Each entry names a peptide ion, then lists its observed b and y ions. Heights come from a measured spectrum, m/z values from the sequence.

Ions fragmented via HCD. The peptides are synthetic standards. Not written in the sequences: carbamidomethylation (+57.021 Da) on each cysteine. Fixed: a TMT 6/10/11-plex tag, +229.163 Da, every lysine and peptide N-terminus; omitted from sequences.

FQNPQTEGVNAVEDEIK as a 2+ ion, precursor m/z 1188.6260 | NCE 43
- m/z: 376.276; Int: 879 "y1"
- m/z: 377.239; Int: 999 "b1"
- m/z: 489.360; Int: 370 "y2"
- m/z: 505.297; Int: 939 "b2"
- m/z: 618.402; Int: 410 "y3"
- m/z: 619.340; Int: 829 "b3"
- m/z: 716.393; Int: 120 "b4"
- m/z: 733.429; Int: 250 "y4"
- m/z: 844.451; Int: 250 "b5"
- m/z: 862.472; Int: 190 "y5"
- m/z: 945.499; Int: 90 "b6"
- m/z: 961.540; Int: 80 "y6"
- m/z: 1032.578; Int: 80 "y7"
- m/z: 1074.542; Int: 100 "b7"
- m/z: 1131.563; Int: 140 "b8"
- m/z: 1146.620; Int: 80 "y8"
- m/z: 1230.632; Int: 40 "b9"
- m/z: 1344.675; Int: 40 "b10"

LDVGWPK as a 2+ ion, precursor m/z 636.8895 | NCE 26
- m/z: 343.254; Int: 380 "b1"
- m/z: 376.276; Int: 130 "y1"
- m/z: 458.281; Int: 739 "b2"
- m/z: 473.328; Int: 999 "y2"
- m/z: 557.350; Int: 529 "b3"
- m/z: 614.371; Int: 220 "b4"
- m/z: 659.408; Int: 110 "y3"
- m/z: 716.429; Int: 390 "y4"
- m/z: 800.450; Int: 619 "b5"
- m/z: 815.498; Int: 569 "y5"
- m/z: 930.525; Int: 320 "y6"

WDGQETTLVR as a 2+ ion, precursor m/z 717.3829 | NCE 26
- m/z: 175.119; Int: 679 "y1"
- m/z: 274.187; Int: 40 "y2"
- m/z: 387.271; Int: 40 "y3"
- m/z: 416.250; Int: 290 "b1"
- m/z: 488.319; Int: 40 "y4"
- m/z: 531.276; Int: 999 "b2"
- m/z: 588.298; Int: 50 "b3"
- m/z: 589.367; Int: 310 "y5"
- m/z: 845.399; Int: 290 "b5"
- m/z: 903.489; Int: 809 "y8"
- m/z: 946.447; Int: 90 "b6"
- m/z: 1018.516; Int: 340 "y9"
- m/z: 1047.495; Int: 180 "b7"
- m/z: 1160.578; Int: 220 "b8"
- m/z: 1259.647; Int: 280 "b9"

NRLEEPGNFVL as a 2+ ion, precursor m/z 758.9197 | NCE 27
- m/z: 231.170; Int: 60 "y2"
- m/z: 436.245; Int: 60 "b5++"
- m/z: 484.772; Int: 10 "b6++"
- m/z: 500.314; Int: 10 "b2"
- m/z: 513.282; Int: 10 "b7++"
- m/z: 570.304; Int: 230 "b8++"
- m/z: 643.838; Int: 729 "b9++"
- m/z: 646.356; Int: 140 "y6"
- m/z: 693.372; Int: 999 "b10++"
- m/z: 742.441; Int: 70 "b4"
- m/z: 775.398; Int: 20 "y7"
- m/z: 871.484; Int: 140 "b5"
- m/z: 1139.601; Int: 40 "b8"
- m/z: 1286.669; Int: 40 "b9"

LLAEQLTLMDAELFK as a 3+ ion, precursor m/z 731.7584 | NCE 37
- m/z: 343.254; Int: 80 "b1"
- m/z: 376.276; Int: 709 "y1"
- m/z: 456.338; Int: 150 "b2"
- m/z: 523.344; Int: 999 "y2"
- m/z: 527.375; Int: 330 "b3"
- m/z: 636.428; Int: 500 "y3"
- m/z: 656.418; Int: 430 "b4"
- m/z: 765.471; Int: 230 "y4"
- m/z: 784.477; Int: 649 "b5"
- m/z: 836.508; Int: 180 "y5"
- m/z: 897.561; Int: 340 "b6"
- m/z: 951.535; Int: 240 "y6"
- m/z: 998.608; Int: 310 "b7"
- m/z: 1082.575; Int: 170 "y7"
- m/z: 1111.692; Int: 90 "b8"
- m/z: 1195.659; Int: 40 "y8"
- m/z: 1296.707; Int: 30 "y9"